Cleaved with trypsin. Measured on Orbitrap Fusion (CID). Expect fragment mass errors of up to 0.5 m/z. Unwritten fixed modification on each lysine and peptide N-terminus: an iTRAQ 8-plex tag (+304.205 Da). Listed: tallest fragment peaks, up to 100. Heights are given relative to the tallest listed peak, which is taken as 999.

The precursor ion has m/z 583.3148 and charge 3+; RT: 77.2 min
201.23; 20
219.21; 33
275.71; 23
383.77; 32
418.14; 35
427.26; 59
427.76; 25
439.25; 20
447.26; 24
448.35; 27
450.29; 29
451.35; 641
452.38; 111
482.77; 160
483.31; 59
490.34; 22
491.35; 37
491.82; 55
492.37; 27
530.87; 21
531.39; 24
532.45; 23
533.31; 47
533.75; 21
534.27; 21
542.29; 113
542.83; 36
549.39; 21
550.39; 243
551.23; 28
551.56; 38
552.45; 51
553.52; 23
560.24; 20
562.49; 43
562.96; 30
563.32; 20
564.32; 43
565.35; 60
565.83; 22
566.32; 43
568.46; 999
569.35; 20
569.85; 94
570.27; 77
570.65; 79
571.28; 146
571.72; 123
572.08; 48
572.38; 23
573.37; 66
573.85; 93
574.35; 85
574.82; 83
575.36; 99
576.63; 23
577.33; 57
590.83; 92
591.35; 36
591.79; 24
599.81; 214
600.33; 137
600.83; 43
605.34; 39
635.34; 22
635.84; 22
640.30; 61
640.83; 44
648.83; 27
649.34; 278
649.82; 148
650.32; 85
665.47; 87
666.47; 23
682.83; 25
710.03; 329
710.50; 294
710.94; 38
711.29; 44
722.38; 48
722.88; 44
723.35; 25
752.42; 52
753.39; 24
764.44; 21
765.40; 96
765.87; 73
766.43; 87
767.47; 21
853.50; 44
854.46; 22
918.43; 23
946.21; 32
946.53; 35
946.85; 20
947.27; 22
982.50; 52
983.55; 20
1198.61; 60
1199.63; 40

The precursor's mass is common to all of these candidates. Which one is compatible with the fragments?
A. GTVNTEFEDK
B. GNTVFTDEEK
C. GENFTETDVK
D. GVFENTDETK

C fits best. Series b and y, matched ions: 3 for A, 2 for B, 14 for C and 3 for D.

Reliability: near certain
Assigned peaks: {"451.35": "y1", "649.34": "b9(2+)", "550.39": "y2", "599.81": "b8(2+)", "482.77": "b6-H2O(2+)", "542.29": "b7(2+)", "452.38": "y1+i", "590.83": "b8-H2O(2+)", "665.47": "y3", "1198.61": "b8", "982.50": "b6", "752.42": "b4", "853.50": "b5", "1199.63": "b8+i", "605.34": "b3", "491.35": "b2", "551.23": "y2+i", "753.39": "b4+i", "666.47": "y3+i", "854.46": "b5+i", "983.55": "b6+i"}